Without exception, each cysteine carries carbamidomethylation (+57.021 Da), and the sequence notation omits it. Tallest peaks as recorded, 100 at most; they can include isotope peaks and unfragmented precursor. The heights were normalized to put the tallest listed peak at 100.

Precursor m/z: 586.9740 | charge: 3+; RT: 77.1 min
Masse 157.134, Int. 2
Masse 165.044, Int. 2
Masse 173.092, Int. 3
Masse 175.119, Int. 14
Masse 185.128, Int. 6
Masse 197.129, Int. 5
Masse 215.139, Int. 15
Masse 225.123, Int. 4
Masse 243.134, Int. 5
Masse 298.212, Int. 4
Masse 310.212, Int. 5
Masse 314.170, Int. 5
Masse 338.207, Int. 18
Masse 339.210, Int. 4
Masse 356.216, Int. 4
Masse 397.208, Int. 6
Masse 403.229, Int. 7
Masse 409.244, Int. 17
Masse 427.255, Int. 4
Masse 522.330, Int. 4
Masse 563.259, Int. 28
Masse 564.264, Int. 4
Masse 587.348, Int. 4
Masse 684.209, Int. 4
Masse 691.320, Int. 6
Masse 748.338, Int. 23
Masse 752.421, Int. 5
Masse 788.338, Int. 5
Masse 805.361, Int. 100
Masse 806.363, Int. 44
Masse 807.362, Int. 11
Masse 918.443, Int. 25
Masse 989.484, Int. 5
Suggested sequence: ELLALETALGGQCVER
Confidence: 0.99
Mods: only the fixed ones
Formula: C74H127N21O26S
Calculated monoisotopic mass: 1757.8982 Da
Mass error: +1.1 ppm
Matched intensity: 93%
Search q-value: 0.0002
Precursor neutral mass: 1757.900 Da
Residues the ladder does not order: E1-L2, L5-T7, V14-E15
Assignments: y1+ = 175.119, y3+ = 403.229, y4+ = 563.259, y5+ = 691.320, y6+ = 748.338, y7+ = 805.361, y8+ = 918.443, y9+ = 989.484, b2+ = 243.134, b3+ = 356.216, b4+ = 427.255, y7-NH3+ = 788.338, b2-H2O+ = 225.123, b3-H2O+ = 338.207, b4-H2O+ = 409.244, b5-H2O+ = 522.330, b7-H2O+ = 752.421, a2+ = 215.139, int LA-CO = 157.134, int TA = 173.092, int LA = 185.128, int LLA = 298.212, int ALE = 314.170, b3-H2O+ isotope = 339.210, y4+ isotope = 564.264, y7+ isotope = 806.363, y7+ 2nd isotope = 807.362

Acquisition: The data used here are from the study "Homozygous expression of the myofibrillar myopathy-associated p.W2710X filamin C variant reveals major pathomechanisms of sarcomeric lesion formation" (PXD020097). organism=Mus musculus. Experimental condition: material: soleus muscle fiber sarcoplasm, laser-microdissected; extract: tryptic digest. Digestion: trypsin. Spectrometer: Q Exactive.